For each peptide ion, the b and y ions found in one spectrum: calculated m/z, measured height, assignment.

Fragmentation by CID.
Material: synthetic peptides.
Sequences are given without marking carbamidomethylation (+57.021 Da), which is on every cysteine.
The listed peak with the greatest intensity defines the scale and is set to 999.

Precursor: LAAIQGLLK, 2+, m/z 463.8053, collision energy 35
(147.113,250) [y_1]  (185.128,343) [b_2]  (256.166,156) [b_3]  (260.197,94) [y_2]  (369.250,94) [b_4]
(371.745,125) [y_7^2]  (373.281,31) [y_3]  (407.263,62) [y_8^2]  (430.302,156) [y_4]  (497.308,62) [b_5]
(558.361,312) [y_5]  (667.414,62) [b_7]  (671.445,219) [y_6]  (742.482,999) [y_7]  (780.498,62) [b_8]
(813.519,94) [y_8]

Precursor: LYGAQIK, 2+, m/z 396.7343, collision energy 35
(277.155,290) [b_2]  (334.176,10) [b_3]  (388.255,50) [y_3]  (459.293,10) [y_4]  (516.314,999) [y_5]
(679.377,110) [y_6]

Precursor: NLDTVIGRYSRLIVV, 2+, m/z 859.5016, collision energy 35
(503.314,10) [y_8^2]  (531.825,20) [y_9^2]  (543.277,20) [b_5]  (588.367,10) [y_10^2]  (599.424,20) [y_5]
(638.344,90) [b_11^2]  (656.361,10) [b_6]  (686.456,50) [y_6]  (688.425,999) [y_12^2]  (694.886,40) [b_12^2]
(745.938,70) [y_13^2]  (751.428,100) [b_13^2]  (800.962,220) [b_14^2]  (802.480,40) [y_14^2]  (849.519,30) [y_7]
(869.484,20) [b_8]  (1032.547,10) [b_9]

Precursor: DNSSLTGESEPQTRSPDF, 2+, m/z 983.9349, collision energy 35
(378.166,110) [y_3]  (465.198,90) [y_4]  (517.225,10) [b_5]  (582.270,20) [y_10^2]  (618.273,30) [b_6]
(621.299,140) [y_5]  (722.347,130) [y_6]  (751.840,30) [b_14^2]  (782.368,80) [y_14^2]  (795.356,40) [b_15^2]
(804.337,80) [b_8]  (825.884,60) [y_15^2]  (843.882,70) [b_16^2]  (850.405,20) [y_7]  (869.400,90) [y_16^2]
(891.369,60) [b_9]  (901.395,290) [b_17^2]  (926.421,40) [y_17^2]  (947.458,999) [y_8]  (1020.412,160) [b_10]
(1076.501,140) [y_9]  (1163.533,270) [y_10]  (1245.523,50) [b_12]  (1292.575,60) [y_11]  (1346.571,60) [b_13]
(1349.597,240) [y_12]  (1450.645,180) [y_13]  (1502.672,160) [b_14]  (1563.729,30) [y_14]  (1589.704,250) [b_15]

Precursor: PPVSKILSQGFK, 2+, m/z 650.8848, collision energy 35
(294.181,90) [y_2]  (311.700,20) [b_6^2]  (351.203,70) [y_3]  (381.213,50) [b_4]  (411.758,20) [b_8^2]
(460.782,30) [y_8^2]  (475.787,30) [b_9^2]  (479.261,40) [y_4]  (504.298,70) [y_9^2]  (509.308,120) [b_5]
(553.832,100) [y_10^2]  (566.293,190) [y_5]  (577.832,50) [b_11^2]  (602.358,999) [y_11^2]  (622.392,290) [b_6]
(679.377,170) [y_6]  (735.476,120) [b_7]  (792.461,250) [y_7]  (822.508,40) [b_8]  (920.556,100) [y_8]
(950.567,80) [b_9]  (1007.588,280) [y_9]  (1106.657,110) [y_10]  (1154.657,130) [b_11]  (1203.710,100) [y_11]

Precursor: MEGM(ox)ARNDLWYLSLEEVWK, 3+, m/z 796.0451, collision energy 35
(261.090,20) [b_2]  (333.192,110) [y_2]  (432.261,50) [y_3]  (461.181,30) [b_8^2]  (502.277,40) [y_8^2]
(517.723,70) [b_9^2]  (536.184,40) [b_5]  (561.303,220) [y_4]  (583.808,90) [y_9^2]  (610.763,400) [b_10^2]
(676.848,90) [y_10^2]  (690.346,519) [y_5]  (692.285,709) [b_6]  (733.390,40) [y_11^2]  (748.837,699) [b_12^2]
(803.430,220) [y_6]  (806.328,20) [b_7]  (847.925,30) [y_13^2]  (848.895,60) [b_14^2]  (890.462,999) [y_7]
(913.416,230) [b_15^2]  (921.355,50) [b_8]  (925.975,30) [y_14^2]  (961.494,40) [y_15^2]  (977.937,190) [b_16^2]
(1003.546,539) [y_8]  (1027.472,320) [b_17^2]  (1034.439,180) [b_9]  (1035.012,80) [y_16^2]  (1063.522,170) [y_17^2]
(1120.511,320) [b_18^2]  (1128.044,30) [y_18^2]  (1166.609,340) [y_9]  (1220.519,110) [b_10]  (1352.688,60) [y_10]
(1383.582,40) [b_11]

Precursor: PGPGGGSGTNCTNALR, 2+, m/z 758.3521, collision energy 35
(288.203,20) [y_2]  (309.156,20) [b_4]  (359.240,20) [y_3]  (366.177,30) [b_5]  (423.199,10) [b_6]
(473.283,40) [y_4]  (510.231,30) [b_7]  (567.252,20) [b_8]  (574.331,50) [y_5]  (575.767,20) [y_11^2]
(604.278,20) [y_12^2]  (632.789,30) [y_13^2]  (668.300,20) [b_9]  (681.315,999) [y_14^2]  (709.826,340) [y_15^2]
(734.361,100) [y_6]  (782.343,20) [b_10]  (848.404,90) [y_7]  (942.373,10) [b_11]  (949.452,60) [y_8]
(1006.473,160) [y_9]  (1043.421,20) [b_12]  (1093.505,100) [y_10]  (1150.527,90) [y_11]  (1157.464,20) [b_13]
(1207.548,80) [y_12]  (1228.501,20) [b_14]  (1264.570,40) [y_13]  (1341.585,30) [b_15]  (1361.623,10) [y_14]

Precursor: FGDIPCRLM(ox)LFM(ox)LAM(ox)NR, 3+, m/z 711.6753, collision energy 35
(320.124,130) [b_3]  (433.208,70) [b_4]  (436.197,20) [y_3]  (457.715,10) [y_7^2]  (507.234,30) [y_4]
(514.257,10) [y_8^2]  (530.261,10) [b_5]  (553.760,30) [b_9^2]  (587.775,10) [y_9^2]  (610.302,40) [b_10^2]
(620.318,50) [y_5]  (644.317,30) [y_10^2]  (683.836,110) [b_11^2]  (690.292,160) [b_6]  (722.367,20) [y_11^2]
(757.354,50) [b_12^2]  (767.354,60) [y_6]  (802.382,30) [y_12^2]  (813.896,50) [b_13^2]  (846.393,10) [b_7]
(849.414,40) [b_14^2]  (850.909,999) [y_13^2]  (907.451,70) [y_14^2]  (914.422,20) [y_7]  (922.932,20) [b_15^2]
(959.477,20) [b_8]  (964.964,30) [y_15^2]  (993.475,40) [y_16^2]  (1027.506,20) [y_8]

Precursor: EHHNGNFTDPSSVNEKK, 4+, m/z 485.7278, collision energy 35
(275.208,48) [y_2]  (279.453,36) [b_7^3]  (296.831,12) [y_8^3]  (345.141,24) [b_6^2]  (352.701,12) [y_6^2]
(396.217,95) [y_7^2]  (404.250,24) [y_3]  (417.879,36) [y_11^3]  (418.675,59) [b_7^2]  (444.743,999) [y_8^2]
(455.893,12) [y_12^3]  (469.199,24) [b_8^2]  (502.256,83) [y_9^2]  (518.211,274) [b_4]  (526.713,321) [b_9^2]
(552.780,262) [y_10^2]  (555.901,24) [b_15^3]  (558.601,24) [y_15^3]  (575.232,24) [b_5]  (617.362,36) [y_5]
(618.755,12) [b_11^2]  (626.314,190) [y_11^2]  (662.271,12) [b_12^2]  (683.336,36) [y_12^2]  (704.394,36) [y_6]
(833.348,12) [b_15^2]

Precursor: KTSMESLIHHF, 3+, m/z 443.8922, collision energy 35
(166.086,130) [y_1]  (220.606,60) [y_3^2]  (230.150,20) [b_2]  (277.148,250) [y_4^2]  (303.145,390) [y_2]
(332.652,40) [b_6^2]  (333.690,190) [y_5^2]  (377.206,480) [y_6^2]  (389.194,70) [b_7^2]  (448.222,50) [b_4]
(507.247,90) [y_8^2]  (514.266,50) [b_9^2]  (550.763,310) [y_9^2]  (553.288,979) [y_4]  (577.265,170) [b_5]
(582.795,340) [b_10^2]  (601.287,999) [y_10^2]  (664.297,280) [b_6]  (666.372,170) [y_5]  (753.404,170) [y_6]
(777.381,270) [b_7]  (882.447,50) [y_7]  (890.465,20) [b_8]  (1013.487,20) [y_8]  (1027.524,20) [b_9]

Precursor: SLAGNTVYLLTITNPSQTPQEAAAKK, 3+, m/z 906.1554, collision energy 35
(272.160,10) [b_3]  (329.182,10) [b_4]  (421.740,20) [y_8^2]  (443.225,30) [b_5]  (472.264,10) [y_9^2]
(488.319,20) [y_5]  (536.293,10) [y_10^2]  (544.273,20) [b_6]  (628.336,90) [y_12^2]  (643.341,20) [b_7]
(685.357,140) [y_13^2]  (735.881,220) [y_14^2]  (792.423,130) [y_15^2]  (806.404,30) [b_8]  (842.473,200) [y_8]
(919.488,10) [b_9]  (943.521,20) [y_9]  (956.031,180) [y_18^2]  (1032.572,20) [b_10]  (1037.563,899) [y_19^2]
(1071.579,20) [y_10]  (1087.097,370) [y_20^2]  (1133.620,20) [b_11]  (1137.621,619) [y_21^2]  (1158.611,10) [y_11]
(1194.642,519) [y_22^2]  (1223.153,509) [y_23^2]  (1255.664,60) [y_12]  (1258.671,999) [y_24^2]  (1285.677,20) [b_25^2]
(1347.752,20) [b_13]  (1470.755,10) [y_14]

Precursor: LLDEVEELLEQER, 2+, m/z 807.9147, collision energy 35
(227.175,20) [b_2]  (304.162,110) [y_2]  (342.202,40) [b_3]  (432.220,410) [y_3]  (458.740,30) [y_7^2]
(471.245,70) [b_4]  (561.263,999) [y_4]  (570.313,150) [b_5]  (637.317,50) [y_10^2]  (674.347,709) [y_5]
(694.831,240) [y_11^2]  (699.356,150) [b_6]  (751.373,70) [y_12^2]  (787.431,410) [y_6]  (828.399,230) [b_7]
(916.473,270) [y_7]  (941.483,579) [b_8]  (1045.516,599) [y_8]  (1054.567,679) [b_9]  (1144.584,160) [y_9]
(1183.609,380) [b_10]  (1273.627,60) [y_10]  (1311.668,150) [b_11]  (1388.654,120) [y_11]  (1440.710,180) [b_12]